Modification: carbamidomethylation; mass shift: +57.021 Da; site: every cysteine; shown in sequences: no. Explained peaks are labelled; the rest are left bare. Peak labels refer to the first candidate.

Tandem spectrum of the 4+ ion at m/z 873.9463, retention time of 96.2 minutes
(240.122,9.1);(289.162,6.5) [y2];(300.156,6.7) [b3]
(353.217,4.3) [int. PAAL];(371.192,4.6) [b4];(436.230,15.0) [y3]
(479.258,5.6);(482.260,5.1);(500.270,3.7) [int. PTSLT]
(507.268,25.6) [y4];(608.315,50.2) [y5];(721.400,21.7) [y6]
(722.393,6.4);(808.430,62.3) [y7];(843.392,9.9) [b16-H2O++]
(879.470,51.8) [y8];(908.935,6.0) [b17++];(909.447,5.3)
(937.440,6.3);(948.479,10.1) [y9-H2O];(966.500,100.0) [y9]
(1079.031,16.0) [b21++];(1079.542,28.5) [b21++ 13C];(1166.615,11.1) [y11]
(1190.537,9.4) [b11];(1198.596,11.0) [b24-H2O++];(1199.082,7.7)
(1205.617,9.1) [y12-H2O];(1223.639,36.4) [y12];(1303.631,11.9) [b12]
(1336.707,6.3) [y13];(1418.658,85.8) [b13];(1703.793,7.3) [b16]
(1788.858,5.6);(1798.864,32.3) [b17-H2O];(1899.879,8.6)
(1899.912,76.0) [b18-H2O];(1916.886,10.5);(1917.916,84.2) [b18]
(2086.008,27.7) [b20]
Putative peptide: DLAALSSHEHELDPTSLTPAALGSLSASLTAFNR
P(correct): 0.99
Competing matches: none found
Mods: none; Molecular formula: C151H242N42O53; Calculated monoisotopic mass: 3491.7532 Da; Intensity explained: 92%; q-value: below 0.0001; From protein: Protein transport protein BOS1 (SMACR_05632, A0A8S8ZN08); Location: 18-51; Observed mass: 3491.756 Da

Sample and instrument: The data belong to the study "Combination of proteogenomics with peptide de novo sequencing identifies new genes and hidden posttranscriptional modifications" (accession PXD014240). Species sampled: Sordaria macrospora. Experimental condition: strain: R19027 (wild type); genotype: wild type; genome: PRJNA391581; material: mycelium; time: 7 days; medium: BMM liquid medium; method: trypsin digestion, pH 8. The protease here was trypsin.